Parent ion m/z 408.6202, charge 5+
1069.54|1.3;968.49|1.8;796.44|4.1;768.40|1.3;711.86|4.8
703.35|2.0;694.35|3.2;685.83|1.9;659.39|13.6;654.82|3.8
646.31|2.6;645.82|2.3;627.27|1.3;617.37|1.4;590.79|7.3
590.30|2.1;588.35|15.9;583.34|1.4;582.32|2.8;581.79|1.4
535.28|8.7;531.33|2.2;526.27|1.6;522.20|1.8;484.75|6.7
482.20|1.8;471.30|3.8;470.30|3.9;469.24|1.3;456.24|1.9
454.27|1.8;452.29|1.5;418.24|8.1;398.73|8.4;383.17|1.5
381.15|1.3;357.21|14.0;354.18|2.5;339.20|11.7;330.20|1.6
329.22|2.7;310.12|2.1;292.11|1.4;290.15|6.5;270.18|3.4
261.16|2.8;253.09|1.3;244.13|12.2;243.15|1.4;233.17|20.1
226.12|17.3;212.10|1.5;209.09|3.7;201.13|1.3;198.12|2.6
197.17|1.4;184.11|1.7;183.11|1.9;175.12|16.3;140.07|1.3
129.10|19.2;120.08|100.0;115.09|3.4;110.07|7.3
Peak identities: 110.07 H immonium, 120.08 F immonium, 175.12 y1, 198.12 int. PQ-CO, 226.12 int. PQ, 233.17 a2, 243.15 b2-H2O, 244.13 b4-NH3 2+, 253.09 int. DH, 261.16 b2, 290.15 y2, 310.12 int. GDH, 330.20 y6 2+, 339.20 int. LPQ, 354.18 int. PQQ, 357.21 int. LDK, 381.15 int. GDHA, 398.73 y7 2+, 418.24 y3, 454.27 int. DKLP, 456.24 y8 2+, 470.30 int. LDKL, 484.75 y9 2+, 526.27 y10-H2O 2+, 531.33 y4, 535.28 y10 2+, 588.35 y5, 590.30 y11-H2O 2+, 590.79 y11-NH3 2+, 617.37 b5, 627.27 int. PQQTGD, 654.82 y12-NH3 2+, 659.39 y6, 703.35 y13-NH3 2+, 711.86 y13 2+, 768.40 y14 2+, 796.44 y7, 968.49 y9, 1069.54 y10
First choice: FLDKLPQQTGDHAGIKDR - 0.99
Modifications: none
Calculated mass: 2038.0596 Da
Precursor mass error: +2.5 ppm
Intensity explained: 82%
Precursor neutral mass: 2038.065 Da

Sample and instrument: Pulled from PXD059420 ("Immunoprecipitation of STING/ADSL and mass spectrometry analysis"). The biological source of the sample is Homo sapiens. The sample: strain: BT-549; material: cells; genotype: Flag-STING expression; treatment: anti-Flag immunoprecipitation. Digested with trypsin. Peptides were fragmented with HCD and the spectra were recorded on LTQ Orbitrap Elite.